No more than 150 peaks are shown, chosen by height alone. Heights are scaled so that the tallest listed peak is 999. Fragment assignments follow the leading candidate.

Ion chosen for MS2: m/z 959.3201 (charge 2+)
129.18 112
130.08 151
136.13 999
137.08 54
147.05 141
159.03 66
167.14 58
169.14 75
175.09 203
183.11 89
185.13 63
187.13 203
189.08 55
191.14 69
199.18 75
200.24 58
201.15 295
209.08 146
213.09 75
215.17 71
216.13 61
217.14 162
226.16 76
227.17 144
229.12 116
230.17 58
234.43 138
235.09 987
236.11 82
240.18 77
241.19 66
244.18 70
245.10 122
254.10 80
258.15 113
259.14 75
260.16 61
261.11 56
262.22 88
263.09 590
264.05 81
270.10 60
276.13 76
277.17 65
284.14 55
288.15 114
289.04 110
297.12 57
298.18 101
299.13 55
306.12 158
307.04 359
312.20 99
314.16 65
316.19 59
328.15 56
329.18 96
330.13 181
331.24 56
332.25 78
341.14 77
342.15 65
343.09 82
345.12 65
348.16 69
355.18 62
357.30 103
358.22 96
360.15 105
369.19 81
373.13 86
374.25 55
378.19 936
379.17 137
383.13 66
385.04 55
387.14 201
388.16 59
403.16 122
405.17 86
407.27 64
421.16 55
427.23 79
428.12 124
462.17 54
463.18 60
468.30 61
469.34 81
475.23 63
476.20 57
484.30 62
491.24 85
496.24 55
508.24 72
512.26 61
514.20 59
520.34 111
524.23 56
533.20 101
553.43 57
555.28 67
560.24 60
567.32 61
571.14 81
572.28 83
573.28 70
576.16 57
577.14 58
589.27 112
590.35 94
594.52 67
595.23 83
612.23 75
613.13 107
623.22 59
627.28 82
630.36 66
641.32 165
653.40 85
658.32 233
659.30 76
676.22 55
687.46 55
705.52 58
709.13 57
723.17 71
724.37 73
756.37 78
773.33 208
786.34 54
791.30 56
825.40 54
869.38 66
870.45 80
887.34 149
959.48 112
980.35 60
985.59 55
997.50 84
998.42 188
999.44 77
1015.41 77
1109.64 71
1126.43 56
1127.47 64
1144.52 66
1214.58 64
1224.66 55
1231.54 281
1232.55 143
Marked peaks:
147.05 y_1 +K
276.13 y_2 +E
405.17 y_3 +E
520.34 y_4 +D
263.09 b_2 +DF
378.19 b_3 +D
491.24 b_4 +I
1231.54 b_10
129.18 y_1-H2O
130.08 y_1-NH3
258.15 y_2-H2O
387.14 y_3-H2O
589.27 y_5-H3PO4
756.37 y_6-H3PO4
245.10 b_2-H2O
360.15 b_3-H2O
560.24 b_5-H2O
235.09 a_2
463.18 a_4
379.17 b_3 13C
1232.55 b_10 13C
Candidates:
1. DFDISEQNDS(+79.97)S(+79.97)DEEK (prob. 0.85)
2. DFDIS(+79.97)EQNDSS(+79.97)DEEK (prob. 0.10)
Modified residues: phosphorylation on S10 and phosphorylation on S11; Molecular formula: C70H106N18O41P2; Precursor mass error: +1.0 ppm; Matched intensity: 28%; Backbone bonds with an ion: 8 of 14; Residues the ladder does not order: D1-F2, S5-S10

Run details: Sample origin: Mus musculus. For these measurements the instrument was Orbitrap Fusion Lumos. Fragment masses are of low resolution, good to about 0.5 m/z.